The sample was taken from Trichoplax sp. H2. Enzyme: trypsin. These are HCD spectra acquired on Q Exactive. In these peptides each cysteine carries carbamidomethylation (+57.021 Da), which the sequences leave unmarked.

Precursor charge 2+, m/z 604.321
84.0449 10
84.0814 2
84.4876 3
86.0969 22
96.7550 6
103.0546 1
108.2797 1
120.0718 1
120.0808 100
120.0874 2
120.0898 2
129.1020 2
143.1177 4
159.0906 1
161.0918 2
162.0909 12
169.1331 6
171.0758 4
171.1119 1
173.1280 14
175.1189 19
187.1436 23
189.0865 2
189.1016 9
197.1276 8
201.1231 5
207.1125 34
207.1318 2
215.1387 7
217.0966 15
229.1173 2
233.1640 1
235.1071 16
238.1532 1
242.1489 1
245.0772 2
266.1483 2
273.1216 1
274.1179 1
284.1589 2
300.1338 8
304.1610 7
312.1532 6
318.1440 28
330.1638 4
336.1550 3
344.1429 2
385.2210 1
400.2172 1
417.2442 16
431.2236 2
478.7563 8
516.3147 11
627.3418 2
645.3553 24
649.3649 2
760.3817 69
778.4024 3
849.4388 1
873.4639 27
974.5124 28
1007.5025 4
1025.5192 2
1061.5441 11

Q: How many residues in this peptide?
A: A total of 11 residues.

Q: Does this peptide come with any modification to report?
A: Modifications to report: none.

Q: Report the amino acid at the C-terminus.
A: R (arginine).

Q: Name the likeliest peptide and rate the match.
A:
  SLGTAEVIFDR (probable)

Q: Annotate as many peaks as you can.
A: Imm-E-18 (84.0449) | Imm-L/I (86.0969) | Imm-F (120.0808) | a2 (173.1280) | y1 (175.1189) | b2 (201.1231) | y2-17 (273.1216) | y5 (649.3649) | y6-18 (760.3817) | y6 (778.4024) | y7 (849.4388) | y9 (1007.5025)
Probable second peptide in the scan: FSTIDEVIER/2 at m/z 604.81, with b2 (235.1071) | y2 (304.1610) | b3 (336.1550) | y3 (417.2442) | y4 (516.3147) | y5 (645.3553) | y7 (873.4639) | y8 (974.5124) | y9 (1061.5441)